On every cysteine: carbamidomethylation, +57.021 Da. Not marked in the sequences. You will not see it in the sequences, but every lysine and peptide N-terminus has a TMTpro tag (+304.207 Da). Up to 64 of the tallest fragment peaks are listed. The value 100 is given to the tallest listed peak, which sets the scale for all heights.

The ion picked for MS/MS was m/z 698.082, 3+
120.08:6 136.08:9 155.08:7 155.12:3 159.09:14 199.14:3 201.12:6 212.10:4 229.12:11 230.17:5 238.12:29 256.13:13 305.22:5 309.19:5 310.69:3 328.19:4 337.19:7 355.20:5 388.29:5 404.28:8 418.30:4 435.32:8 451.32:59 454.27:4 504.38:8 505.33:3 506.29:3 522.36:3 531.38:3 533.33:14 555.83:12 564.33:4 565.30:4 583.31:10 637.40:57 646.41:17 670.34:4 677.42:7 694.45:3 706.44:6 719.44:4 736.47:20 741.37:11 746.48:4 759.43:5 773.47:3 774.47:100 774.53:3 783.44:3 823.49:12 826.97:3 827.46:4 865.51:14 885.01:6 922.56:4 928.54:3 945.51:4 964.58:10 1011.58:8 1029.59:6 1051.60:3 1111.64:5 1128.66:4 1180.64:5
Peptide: VELQPGTVVEVWK, probability 0.99
Chemical formula: C85[13C]14H160N18[15N]4O26; Calculated monoisotopic mass: 2091.2225 Da; Explained intensity: 71%; Bond coverage: 11 of 12; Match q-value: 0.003; Protein's organism: Mus musculus
Ions assigned: 155.08 internal PG, 159.09 imm(W), 199.14 internal VV, 201.12 internal TV, 229.12 internal VE, 238.12 internal PGT-H2O, 256.13 internal PGT, 305.22 whole tag, 310.69 y(2)-NH3++, 328.19 internal VVE, 355.20 internal PGTV, 404.28 b(1), 451.32 y(1), 454.27 internal PGTVV, 505.33 a(2), 533.33 b(2), 583.31 internal PGTVVE, 637.40 y(2), 646.41 b(3), 719.44 y(3)-NH3, 736.47 y(3), 746.48 a(4), 774.47 b(4), 865.51 y(4), 928.54 b(6), 964.58 y(5), 1011.58 b(7)-H2O, 1029.59 b(7), 1128.66 b(8)

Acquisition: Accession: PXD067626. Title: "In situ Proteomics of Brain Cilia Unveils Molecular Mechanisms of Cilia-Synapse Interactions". In terms of species, the sample is from Mus musculus. Sample details: extract: streptavidin-enriched biotinylated proteins; fraction: fraction 7. Protein digestion was performed with trypsin. Spectra were acquired by HCD fragmentation.